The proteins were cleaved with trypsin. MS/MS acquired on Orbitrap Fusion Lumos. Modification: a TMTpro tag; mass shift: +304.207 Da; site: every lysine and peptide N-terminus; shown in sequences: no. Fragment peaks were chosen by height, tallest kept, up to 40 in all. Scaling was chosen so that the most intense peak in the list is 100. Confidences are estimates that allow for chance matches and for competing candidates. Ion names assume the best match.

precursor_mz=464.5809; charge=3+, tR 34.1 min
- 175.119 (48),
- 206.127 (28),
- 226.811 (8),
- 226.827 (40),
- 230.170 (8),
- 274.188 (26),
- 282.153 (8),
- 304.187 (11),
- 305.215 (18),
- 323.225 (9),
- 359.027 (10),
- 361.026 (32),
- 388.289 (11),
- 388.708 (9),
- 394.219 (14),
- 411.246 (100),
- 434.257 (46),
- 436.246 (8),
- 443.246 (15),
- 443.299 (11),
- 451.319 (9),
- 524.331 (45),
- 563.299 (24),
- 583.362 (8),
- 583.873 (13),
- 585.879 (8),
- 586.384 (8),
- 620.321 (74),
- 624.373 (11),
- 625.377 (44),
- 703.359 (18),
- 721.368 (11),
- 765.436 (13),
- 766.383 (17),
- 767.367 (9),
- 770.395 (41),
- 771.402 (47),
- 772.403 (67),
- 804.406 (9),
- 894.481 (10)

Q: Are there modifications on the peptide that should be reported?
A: Yes, the peptide is modified: oxidation on M4.

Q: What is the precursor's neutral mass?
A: The expression (m/z − 1.00728) × 3 evaluates to 1390.721 Da.

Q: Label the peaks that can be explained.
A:
| m/z | ion |
|---|---|
| 175.119 | y1+ +R |
| 274.188 | y2+ +V |
| 411.246 | y3+ +H |
| 206.127 | y3++ |
| 524.331 | y4+ +I |
| 625.377 | y5+ +T |
| 434.257 | b1+ +E |
| 563.299 | b2+ +E |
| 620.321 | b3+ +G |
| 394.219 | y3-NH3+ |
| 304.187 | y5-H2O++ |
| 765.436 | y7-CH4SO+ |
| 894.481 | y8-CH4SO+ |
| 703.359 | b4-CH4SO+ |
| 804.406 | b5-CH4SO+ |
| 443.246 | parent-CH4SO+++ |
| 305.215 | whole tag |

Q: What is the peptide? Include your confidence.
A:
1. EEGM[+15.9949]TIHVR - 0.99

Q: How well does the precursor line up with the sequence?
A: The error is +0.7 ppm, given a calculated m/z of 464.5806.